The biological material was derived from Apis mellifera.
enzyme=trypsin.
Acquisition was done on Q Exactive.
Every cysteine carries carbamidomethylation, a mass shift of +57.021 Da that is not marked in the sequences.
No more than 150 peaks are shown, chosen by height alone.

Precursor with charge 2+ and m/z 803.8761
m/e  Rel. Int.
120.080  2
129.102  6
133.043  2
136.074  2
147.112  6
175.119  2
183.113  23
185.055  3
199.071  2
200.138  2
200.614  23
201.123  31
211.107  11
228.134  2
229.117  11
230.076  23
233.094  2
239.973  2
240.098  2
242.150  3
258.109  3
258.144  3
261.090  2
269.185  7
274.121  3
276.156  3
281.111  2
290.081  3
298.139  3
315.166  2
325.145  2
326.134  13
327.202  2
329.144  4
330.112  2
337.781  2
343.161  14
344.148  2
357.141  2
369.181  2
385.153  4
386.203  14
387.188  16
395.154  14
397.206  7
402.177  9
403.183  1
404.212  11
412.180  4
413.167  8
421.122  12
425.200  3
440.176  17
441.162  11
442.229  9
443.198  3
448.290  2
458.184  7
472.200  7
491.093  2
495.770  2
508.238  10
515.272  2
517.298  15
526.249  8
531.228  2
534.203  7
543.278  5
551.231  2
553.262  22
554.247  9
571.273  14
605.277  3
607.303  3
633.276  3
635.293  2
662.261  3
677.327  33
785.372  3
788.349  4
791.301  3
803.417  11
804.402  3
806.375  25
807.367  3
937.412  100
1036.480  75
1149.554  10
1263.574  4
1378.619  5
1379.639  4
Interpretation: EVDNLVMECLQEK
Probability: 0.99
Alternative assignments: nothing close
PTMs: only the fixed ones | Formula: C66H111N17O25S2 | Mass error: -0.1 ppm | Intensity explained: 74% | Backbone bonds with an ion: 11 of 12 | Protein: Upstream activation factor subunit spp27 (408520, A0A7M7R4L6) | Species: Apis mellifera
Assigned peaks: y1-H2O at 129.102 | C(cam) immonium at 133.043 | y1 at 147.112 | NL-CO internal at 200.138 | a2 at 201.123 | b2-H2O at 211.107 | NL internal at 228.134 | b2 at 229.117 | DN internal at 230.076 | ME-CO internal at 233.094 | QE-H2O internal at 240.098 | LQ internal at 242.150 | QE internal at 258.109 | y2-H2O at 258.144 | ME internal at 261.090 | CL internal at 274.121 | y2 at 276.156 | EC internal at 290.081 | b3-H2O at 326.134 | NLV internal at 327.202 | VDN internal at 329.144 | DNL internal at 343.161 | b3 at 344.148 | y3-H2O at 386.203 | y3-NH3 at 387.188 | CLQ internal at 402.177 | CLQ internal isotope at 403.183 | y3 at 404.212 | MEC internal at 421.122 | b4-H2O at 440.176 | b4-NH3 at 441.162 | VDNL internal at 442.229 | b4 at 458.184 | y4 at 517.298 | MECL internal at 534.203 | a5 at 543.278 | b5-H2O at 553.262 | b5-NH3 at 554.247 | b5 at 571.273 | y5 at 677.327 | y6-H2O at 788.349 | y6 at 806.375 | y7 at 937.412 | y8 at 1036.480 | y9 at 1149.554 | y11 at 1378.619